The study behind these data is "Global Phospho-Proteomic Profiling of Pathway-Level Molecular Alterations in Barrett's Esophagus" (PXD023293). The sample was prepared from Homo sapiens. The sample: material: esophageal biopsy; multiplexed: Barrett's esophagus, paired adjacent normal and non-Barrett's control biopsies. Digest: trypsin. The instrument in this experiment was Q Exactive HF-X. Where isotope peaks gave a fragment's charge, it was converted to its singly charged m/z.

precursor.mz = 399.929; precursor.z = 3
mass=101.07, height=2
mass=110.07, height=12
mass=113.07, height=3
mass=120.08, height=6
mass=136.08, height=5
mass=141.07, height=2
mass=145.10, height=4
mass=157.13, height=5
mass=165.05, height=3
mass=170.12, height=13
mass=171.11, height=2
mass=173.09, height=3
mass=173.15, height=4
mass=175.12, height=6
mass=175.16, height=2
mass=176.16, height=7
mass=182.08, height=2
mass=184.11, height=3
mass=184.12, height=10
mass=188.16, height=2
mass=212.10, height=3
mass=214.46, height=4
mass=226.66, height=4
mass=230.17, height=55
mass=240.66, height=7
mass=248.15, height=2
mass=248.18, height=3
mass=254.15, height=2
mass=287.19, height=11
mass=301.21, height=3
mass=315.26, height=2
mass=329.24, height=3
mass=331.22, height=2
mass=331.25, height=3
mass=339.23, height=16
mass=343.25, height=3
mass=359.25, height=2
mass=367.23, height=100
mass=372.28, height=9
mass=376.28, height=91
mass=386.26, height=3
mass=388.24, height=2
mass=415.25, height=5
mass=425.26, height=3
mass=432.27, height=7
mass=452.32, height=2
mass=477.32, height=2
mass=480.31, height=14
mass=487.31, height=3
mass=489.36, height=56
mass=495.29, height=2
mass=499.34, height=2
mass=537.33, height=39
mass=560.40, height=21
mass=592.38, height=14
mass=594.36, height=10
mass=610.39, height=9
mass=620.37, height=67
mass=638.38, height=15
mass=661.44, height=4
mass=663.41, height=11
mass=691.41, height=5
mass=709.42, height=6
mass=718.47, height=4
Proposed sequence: (tmt)-HLGTAIK(tmt) (toss-up, 55%) or (tmt)-HLGATIK(tmt) (long shot, 20%) or none of these (long shot, 25%)
Two adjacent residues could be the other way round.
Measured neutral mass: 1196.765 Da
Peak assignments for the leading candidate:
- H immonium, 110.07
- internal TA-CO, 145.10
- internal LG, 171.11
- internal TA, 173.09
- b(1)²⁺, 184.12
- tag ion, 230.17
- b(2)²⁺, 240.66
- a(1), 339.23
- y(1)-NH3, 359.25
- b(1), 367.23
- y(1), 376.28
- a(2), 452.32
- b(2), 480.31
- y(2), 489.36
- b(3), 537.33
- y(3), 560.40
- a(4), 610.39
- b(4)-H2O, 620.37
- b(4), 638.38
- y(4), 661.44
- b(5)-H2O, 691.41
- b(5), 709.42
- y(5), 718.47